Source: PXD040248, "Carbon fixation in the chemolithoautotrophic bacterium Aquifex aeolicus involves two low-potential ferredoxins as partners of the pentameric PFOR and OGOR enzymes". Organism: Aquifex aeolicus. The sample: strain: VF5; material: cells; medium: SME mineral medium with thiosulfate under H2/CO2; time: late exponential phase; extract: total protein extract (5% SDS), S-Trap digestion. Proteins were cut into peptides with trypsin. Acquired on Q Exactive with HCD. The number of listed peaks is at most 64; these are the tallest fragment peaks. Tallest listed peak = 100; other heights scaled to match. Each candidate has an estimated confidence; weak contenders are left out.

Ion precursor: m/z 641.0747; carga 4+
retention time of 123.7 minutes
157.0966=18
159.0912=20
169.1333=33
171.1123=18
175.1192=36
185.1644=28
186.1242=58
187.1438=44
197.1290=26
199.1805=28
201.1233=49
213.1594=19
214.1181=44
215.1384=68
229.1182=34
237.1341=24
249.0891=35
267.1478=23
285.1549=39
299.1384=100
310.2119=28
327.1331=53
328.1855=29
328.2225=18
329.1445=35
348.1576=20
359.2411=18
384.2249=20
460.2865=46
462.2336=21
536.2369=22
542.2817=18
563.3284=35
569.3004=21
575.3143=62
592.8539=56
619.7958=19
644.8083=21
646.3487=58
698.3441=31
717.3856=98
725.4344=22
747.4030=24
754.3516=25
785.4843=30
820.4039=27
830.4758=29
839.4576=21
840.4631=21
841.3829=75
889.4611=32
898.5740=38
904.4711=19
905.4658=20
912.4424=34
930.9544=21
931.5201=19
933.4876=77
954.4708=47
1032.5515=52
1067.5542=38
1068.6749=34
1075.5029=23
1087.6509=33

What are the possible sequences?
YYVNDVPHLGHAYTTIAADTIAR
Posterior probability: 0.99

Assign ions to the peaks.
y1 175.12, a2 299.14, b2 327.13, int. VND 329.14, y3 359.24, y4 460.29, int. PHLGH 542.28, y5 575.31, y6 646.35, y7 717.39, b6 754.35, y8 830.48, y17 2+ 904.47, y9 931.52, y10 1032.55

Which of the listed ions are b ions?
b2 and b6.

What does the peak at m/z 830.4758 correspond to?
The m/z 830.4758 peak is y8, meaning the last 8 residues (IAADTIAR), charge 1+.